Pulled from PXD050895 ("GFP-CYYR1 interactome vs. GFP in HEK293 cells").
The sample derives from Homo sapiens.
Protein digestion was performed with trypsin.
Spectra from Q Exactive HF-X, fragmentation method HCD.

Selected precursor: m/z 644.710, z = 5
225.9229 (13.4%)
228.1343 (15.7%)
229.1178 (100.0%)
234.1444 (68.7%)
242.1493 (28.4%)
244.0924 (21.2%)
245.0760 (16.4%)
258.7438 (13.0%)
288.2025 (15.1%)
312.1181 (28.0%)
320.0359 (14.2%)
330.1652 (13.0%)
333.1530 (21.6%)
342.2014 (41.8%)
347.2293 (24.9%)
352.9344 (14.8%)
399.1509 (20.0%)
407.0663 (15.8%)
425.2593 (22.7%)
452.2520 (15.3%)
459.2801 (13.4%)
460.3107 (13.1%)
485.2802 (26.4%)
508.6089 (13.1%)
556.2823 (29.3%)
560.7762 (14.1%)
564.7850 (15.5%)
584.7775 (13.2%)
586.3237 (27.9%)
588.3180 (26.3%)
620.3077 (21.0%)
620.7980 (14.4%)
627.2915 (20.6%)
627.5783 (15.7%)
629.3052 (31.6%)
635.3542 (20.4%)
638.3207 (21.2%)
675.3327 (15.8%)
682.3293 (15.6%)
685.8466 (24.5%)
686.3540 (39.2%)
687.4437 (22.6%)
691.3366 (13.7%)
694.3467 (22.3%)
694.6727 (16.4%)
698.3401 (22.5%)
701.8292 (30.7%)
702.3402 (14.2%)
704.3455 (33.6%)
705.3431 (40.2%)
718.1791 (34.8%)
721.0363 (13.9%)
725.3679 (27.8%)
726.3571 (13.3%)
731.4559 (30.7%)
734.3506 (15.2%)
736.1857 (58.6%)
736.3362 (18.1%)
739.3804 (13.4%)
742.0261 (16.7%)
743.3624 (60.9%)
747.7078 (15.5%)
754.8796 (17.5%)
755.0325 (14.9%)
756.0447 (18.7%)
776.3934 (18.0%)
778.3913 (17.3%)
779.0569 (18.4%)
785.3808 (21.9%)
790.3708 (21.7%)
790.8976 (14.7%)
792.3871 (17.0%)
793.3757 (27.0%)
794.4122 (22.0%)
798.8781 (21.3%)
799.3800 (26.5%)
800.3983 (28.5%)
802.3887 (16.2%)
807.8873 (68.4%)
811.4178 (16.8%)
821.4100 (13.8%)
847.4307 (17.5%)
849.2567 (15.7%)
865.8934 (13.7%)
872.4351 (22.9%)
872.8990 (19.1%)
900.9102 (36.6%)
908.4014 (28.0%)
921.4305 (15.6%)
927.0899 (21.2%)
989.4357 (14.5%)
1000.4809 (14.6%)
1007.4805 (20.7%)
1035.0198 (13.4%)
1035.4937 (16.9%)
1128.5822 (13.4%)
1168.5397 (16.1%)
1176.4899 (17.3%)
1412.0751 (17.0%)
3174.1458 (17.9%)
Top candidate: DILVDLGHLEGADAGEEDLEQQFHYHLR (90%)
Elemental formula: C141H211N39O48 | Theoretical neutral mass: 3218.5269 Da | Intensity explained: 32% | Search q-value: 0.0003 | Residues the ladder does not order: D5-A14, G15-E16, L27-R28
Explained peaks:
- 229.1178: b2
- 244.0924: internal-GAD
- 288.2025: y2
- 342.2014: b3
- 425.2593: y3
- 556.2823: y8-NH3 2+
- 564.7850: y8 2+
- 588.3180: y4
- 620.3077: y9-H2O 2+
- 620.7980: y9-NH3 2+
- 629.3052: y9 2+
- 685.8466: y10 2+
- 686.3540: y10 2+ iso1
- 725.3679: y5
- 734.3506: y11-H2O 2+
- 743.3624: y11 2+
- 798.8781: y12-H2O 2+
- 799.3800: y12-NH3 2+
- 807.8873: y12 2+
- 872.4351: y6
- 900.9102: y14 2+
- 927.0899: y24 3+
- 1035.4937: y27 3+
- 1128.5822: y8